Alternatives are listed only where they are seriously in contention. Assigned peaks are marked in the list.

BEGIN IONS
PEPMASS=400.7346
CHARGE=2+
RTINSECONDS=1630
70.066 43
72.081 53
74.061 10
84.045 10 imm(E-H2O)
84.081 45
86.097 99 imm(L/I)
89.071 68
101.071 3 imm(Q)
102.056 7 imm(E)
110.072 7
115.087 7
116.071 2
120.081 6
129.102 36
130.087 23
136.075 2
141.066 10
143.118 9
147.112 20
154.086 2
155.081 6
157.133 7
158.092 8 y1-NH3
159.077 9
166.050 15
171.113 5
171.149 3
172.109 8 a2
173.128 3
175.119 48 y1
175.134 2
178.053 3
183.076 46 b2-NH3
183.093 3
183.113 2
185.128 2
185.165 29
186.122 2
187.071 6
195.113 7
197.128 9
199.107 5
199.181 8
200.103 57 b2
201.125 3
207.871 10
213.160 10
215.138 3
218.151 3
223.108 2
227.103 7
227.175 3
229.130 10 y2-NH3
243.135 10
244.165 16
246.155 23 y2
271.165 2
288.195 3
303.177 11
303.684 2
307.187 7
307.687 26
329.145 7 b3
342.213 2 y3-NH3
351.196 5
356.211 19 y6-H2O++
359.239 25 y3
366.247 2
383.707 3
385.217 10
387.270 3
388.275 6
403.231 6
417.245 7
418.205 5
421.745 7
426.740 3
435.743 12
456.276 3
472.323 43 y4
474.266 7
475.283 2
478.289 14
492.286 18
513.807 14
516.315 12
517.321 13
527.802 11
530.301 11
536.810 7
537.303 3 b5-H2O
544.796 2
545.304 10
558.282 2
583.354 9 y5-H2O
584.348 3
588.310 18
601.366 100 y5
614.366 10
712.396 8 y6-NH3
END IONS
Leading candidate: AQELIAR - very strong, 98%
Modified residues: none
Elemental formula: C34H61N11O11
Monoisotopic mass: 799.4552 Da
Precursor mass error: -0.7 ppm
Intensity explained: 40%
Bonds covered: 5 of 6
Precursor neutral mass: 799.455 Da

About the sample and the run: Biological source: Amycolatopsis mediterranei S699. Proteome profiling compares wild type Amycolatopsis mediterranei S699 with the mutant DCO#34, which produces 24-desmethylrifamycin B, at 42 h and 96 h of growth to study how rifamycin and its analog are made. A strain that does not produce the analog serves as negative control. Sample conditions: material: cells. Proteins were digested with trypsin. The data come from Q Exactive.